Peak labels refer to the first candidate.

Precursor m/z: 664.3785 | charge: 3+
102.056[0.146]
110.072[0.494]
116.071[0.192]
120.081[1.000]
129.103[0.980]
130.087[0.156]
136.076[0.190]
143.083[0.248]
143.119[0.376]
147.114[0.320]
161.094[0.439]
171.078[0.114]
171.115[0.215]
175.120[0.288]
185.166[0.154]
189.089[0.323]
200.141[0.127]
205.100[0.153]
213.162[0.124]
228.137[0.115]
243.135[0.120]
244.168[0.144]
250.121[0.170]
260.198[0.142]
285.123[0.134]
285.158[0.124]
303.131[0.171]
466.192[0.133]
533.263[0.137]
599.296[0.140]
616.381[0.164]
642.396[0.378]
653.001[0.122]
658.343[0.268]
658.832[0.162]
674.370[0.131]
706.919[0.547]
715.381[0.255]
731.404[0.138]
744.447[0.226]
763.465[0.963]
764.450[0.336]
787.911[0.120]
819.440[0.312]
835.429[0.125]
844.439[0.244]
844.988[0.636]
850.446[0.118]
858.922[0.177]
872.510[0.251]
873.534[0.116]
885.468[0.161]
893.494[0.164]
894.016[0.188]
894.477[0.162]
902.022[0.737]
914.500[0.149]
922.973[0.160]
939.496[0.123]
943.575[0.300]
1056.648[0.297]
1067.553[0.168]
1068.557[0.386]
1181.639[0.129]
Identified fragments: 175.120 y(1), 244.168 y(4) 2+, 616.381 y(5), 744.447 y(6), 943.575 y(8), 1056.648 y(9), 642.396 y(11) 2+, 706.919 y(12) 2+, 763.465 y(13) 2+, 844.988 y(14) 2+, 902.022 y(15) 2+, 189.089 b(2), 303.131 b(3), 466.192 b(4), 200.141 y(3)-NH3 2+, 893.494 y(15)-NH3 2+, 171.078 b(2)-H2O, 285.123 b(3)-H2O, 161.094 a(2), 102.056 immonium E, 136.076 immonium Y
Top candidate: STNYLENLLAKQEAIKR
Confidence in the match: fairly high
Calculated mass: 1990.0847 Da; Backbone bonds with an ion: 11 of 16; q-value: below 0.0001; Precursor neutral mass: 1990.114 Da; Order not shown by the fragments: S1-T2, N7-L8, A10-K11, A14-K16

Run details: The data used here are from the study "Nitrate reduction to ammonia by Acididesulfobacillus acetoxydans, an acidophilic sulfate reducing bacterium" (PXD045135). Organism of origin: Acididesulfobacillus acetoxydans. Recorded for this sample: strain: DSM 29876; material: cells; medium: anoxic basal medium with glycerol and yeast extract; time: mid-exponential phase; treatment: nitrate as electron acceptor (20 mM nitrate). enzyme=trypsin. Setup: Orbitrap Exploris 480, HCD.